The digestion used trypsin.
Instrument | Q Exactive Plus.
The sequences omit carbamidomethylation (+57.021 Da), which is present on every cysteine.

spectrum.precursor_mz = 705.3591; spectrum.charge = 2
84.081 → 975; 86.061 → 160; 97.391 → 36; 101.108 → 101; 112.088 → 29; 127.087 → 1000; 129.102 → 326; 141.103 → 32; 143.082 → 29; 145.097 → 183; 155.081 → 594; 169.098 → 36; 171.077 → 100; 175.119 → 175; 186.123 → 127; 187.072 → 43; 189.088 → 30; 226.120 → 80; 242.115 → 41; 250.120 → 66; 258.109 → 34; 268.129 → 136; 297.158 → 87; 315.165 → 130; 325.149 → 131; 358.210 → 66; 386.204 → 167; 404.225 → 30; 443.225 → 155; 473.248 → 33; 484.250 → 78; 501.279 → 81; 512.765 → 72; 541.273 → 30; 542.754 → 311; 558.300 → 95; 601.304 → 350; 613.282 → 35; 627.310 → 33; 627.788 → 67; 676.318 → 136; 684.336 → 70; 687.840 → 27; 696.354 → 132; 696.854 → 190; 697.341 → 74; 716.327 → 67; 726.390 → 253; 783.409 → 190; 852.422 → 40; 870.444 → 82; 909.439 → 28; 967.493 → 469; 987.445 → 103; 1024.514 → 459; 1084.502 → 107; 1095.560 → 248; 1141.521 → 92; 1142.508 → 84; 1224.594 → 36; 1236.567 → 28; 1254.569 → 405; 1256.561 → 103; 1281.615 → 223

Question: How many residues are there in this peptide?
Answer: Residues: 16.

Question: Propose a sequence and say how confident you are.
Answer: KGEAGPSGPAGPTGAR
How sure: very strong

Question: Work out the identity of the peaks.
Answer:
K-NH3 immonium	84.081
a1	101.108
R-NH3 immonium	112.088
b2-NH3	169.098
y1	175.119
b2	186.123
internal AGP	226.120
internal GPS	242.115
internal GEA	258.109
b3-H2O	297.158
b3	315.165
a4	358.210
b4	386.204
y4	404.225
b5	443.225
y11++	484.250
y5	501.279
y12++	512.765
y6-NH3	541.273
y6	558.300
b7	627.310
b8	684.336
parent-H2O++	696.354
parent-NH3++	696.854
y8	726.390
y9	783.409
b10	852.422
y10	870.444
b11	909.439
y11	967.493
y12	1024.514
y13	1095.560
y14	1224.594
y15	1281.615

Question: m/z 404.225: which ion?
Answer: At m/z 404.225 the ion is y4, which denotes the last 4 residues (TGAR), charge 1+.